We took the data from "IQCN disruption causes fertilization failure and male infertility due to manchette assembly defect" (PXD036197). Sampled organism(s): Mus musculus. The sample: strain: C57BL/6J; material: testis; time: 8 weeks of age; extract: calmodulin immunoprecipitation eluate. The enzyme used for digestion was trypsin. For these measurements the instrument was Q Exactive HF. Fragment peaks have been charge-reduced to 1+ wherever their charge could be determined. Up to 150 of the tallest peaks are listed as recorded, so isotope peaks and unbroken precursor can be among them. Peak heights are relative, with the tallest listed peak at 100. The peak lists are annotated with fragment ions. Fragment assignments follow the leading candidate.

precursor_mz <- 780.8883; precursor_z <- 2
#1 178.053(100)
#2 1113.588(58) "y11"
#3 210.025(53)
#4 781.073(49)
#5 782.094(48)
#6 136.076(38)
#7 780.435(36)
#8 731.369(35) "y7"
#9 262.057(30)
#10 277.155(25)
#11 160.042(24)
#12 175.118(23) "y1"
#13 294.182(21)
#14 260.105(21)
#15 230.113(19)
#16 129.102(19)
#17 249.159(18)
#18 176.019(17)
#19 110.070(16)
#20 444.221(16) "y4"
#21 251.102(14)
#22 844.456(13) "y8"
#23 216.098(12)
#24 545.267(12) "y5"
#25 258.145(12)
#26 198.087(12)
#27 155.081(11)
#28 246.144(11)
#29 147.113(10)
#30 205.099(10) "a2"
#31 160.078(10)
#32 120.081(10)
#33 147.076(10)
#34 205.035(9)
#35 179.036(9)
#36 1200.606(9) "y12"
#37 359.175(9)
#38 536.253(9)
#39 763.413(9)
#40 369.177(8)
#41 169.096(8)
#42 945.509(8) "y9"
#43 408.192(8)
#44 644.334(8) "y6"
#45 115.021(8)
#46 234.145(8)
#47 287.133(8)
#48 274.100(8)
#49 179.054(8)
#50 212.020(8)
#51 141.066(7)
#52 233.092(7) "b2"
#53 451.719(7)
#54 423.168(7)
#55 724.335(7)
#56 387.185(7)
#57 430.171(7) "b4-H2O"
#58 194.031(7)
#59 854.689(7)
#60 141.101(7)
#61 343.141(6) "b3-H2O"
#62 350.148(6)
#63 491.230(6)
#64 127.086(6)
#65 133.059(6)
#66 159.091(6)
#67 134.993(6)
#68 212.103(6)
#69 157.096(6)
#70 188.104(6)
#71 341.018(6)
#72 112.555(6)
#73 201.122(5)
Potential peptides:
#1 MTQSPATLSVTPGDR (99%)
Formula: C64H109N19O24S
Precursor mass error: +0.4 ppm
Explained intensity: 19%
Bonds covered: 10 of 14
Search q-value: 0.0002